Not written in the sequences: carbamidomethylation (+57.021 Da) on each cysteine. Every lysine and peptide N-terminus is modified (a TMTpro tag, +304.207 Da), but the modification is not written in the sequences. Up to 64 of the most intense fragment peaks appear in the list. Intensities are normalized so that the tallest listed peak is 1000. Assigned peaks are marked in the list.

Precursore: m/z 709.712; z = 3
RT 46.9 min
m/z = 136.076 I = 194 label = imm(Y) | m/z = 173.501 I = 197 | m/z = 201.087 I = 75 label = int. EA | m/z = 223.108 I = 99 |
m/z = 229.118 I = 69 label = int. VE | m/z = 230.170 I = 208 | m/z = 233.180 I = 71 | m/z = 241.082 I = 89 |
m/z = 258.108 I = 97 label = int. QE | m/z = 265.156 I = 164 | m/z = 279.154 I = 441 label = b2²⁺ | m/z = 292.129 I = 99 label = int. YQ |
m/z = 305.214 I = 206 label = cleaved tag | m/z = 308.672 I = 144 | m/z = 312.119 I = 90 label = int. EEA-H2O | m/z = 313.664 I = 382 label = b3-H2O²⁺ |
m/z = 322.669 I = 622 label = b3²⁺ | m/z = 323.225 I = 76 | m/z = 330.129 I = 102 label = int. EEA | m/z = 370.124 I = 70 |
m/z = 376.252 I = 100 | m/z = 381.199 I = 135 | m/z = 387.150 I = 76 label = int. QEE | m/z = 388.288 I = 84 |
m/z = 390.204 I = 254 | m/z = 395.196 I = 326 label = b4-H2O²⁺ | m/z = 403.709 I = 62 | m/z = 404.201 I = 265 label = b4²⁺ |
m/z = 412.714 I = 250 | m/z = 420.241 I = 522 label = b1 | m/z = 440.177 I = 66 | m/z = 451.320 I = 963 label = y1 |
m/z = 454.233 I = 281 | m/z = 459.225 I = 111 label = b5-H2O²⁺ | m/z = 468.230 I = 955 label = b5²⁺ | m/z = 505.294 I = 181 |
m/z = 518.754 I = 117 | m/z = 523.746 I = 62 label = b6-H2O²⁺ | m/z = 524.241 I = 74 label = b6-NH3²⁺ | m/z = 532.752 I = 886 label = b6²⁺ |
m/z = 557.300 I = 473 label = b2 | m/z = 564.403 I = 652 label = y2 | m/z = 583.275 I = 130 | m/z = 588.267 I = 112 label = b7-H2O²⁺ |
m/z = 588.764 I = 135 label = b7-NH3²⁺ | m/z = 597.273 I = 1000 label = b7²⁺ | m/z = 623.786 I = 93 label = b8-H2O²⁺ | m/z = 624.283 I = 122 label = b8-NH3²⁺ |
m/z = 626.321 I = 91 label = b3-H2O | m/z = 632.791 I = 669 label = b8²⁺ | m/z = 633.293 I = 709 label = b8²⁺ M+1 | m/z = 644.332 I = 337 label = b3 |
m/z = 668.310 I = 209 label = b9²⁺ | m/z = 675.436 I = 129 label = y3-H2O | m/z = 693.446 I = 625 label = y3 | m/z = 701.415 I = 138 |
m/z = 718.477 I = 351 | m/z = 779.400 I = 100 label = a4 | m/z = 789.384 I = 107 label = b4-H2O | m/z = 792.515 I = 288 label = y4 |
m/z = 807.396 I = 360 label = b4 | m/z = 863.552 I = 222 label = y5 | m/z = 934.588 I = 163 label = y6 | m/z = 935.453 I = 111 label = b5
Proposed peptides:
1. DHSYQEEAAVELK [99%]
Chemical formula: C81[13C]14H149N19[15N]4O31
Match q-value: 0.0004
Observed mass: 2126.114 Da
Residues the ladder does not order: none

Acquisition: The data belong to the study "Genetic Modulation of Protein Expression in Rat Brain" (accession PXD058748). The sample comes from Rattus norvegicus. Sample details: material: whole brain. The protease here was trypsin. These are HCD spectra acquired on Orbitrap Fusion.